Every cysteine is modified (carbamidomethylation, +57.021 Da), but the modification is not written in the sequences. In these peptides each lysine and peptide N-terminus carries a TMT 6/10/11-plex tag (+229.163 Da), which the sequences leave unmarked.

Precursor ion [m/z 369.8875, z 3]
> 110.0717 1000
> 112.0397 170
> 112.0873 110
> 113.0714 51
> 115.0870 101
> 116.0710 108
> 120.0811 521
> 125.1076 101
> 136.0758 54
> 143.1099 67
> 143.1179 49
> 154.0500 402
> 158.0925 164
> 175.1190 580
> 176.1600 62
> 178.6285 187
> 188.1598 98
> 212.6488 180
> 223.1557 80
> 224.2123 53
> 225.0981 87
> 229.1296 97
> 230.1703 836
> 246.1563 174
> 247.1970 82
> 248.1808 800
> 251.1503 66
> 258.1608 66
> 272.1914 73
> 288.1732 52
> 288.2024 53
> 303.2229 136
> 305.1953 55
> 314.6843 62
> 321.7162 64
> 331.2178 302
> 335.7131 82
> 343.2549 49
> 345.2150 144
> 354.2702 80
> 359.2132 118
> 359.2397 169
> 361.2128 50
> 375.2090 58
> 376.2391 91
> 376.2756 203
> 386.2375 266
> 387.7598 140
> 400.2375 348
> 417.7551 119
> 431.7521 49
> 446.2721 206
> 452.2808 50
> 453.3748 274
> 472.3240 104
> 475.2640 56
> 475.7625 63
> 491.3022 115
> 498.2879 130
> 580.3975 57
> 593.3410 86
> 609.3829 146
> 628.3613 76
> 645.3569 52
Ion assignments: 112.0873 (immonium R-NH3); 120.0811 (immonium F); 158.0925 (y1-NH3); 175.1190 (y1); 229.1296 (y2-NH3); 230.1703 (cleaved tag); 246.1563 (y2); 258.1608 (b2²⁺); 331.2178 (a1); 359.2132 (b1); 359.2397 (y3); 375.2090 (b4²⁺); 431.7521 (b5²⁺); 446.2721 (y4); 498.2879 (b2-NH3); 593.3410 (y5); 645.3569 (b3-NH3)
Matches:
* ERFSLAR, 99%
PTMs: only the fixed ones | Error: +0.7 ppm | Intensity explained: 35% | Bonds covered: 6 of 6 | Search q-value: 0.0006 | Protein match: Methylase involved in ubiquinone/menaquinone biosynthesis-like (Synpcc7942_0046, Q31S91) | Position in protein: 363-369 | Species: Synechococcus elongatus | Neutral mass: 1106.641 Da

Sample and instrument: The specimen is from Synechococcus elongatus PCC 7942 = FACHB-805. Proteomic analysis of a Synechococcus elongatus PCC 7942 strain engineered for inducible sucrose secretion, to see how sucrose export changes the proteome. Samples were TMT-labelled and pooled, so the single run holds several conditions mixed together. The sample: strain: PCC 7942. Digestion was done with trypsin. Instrument: Q Exactive HF.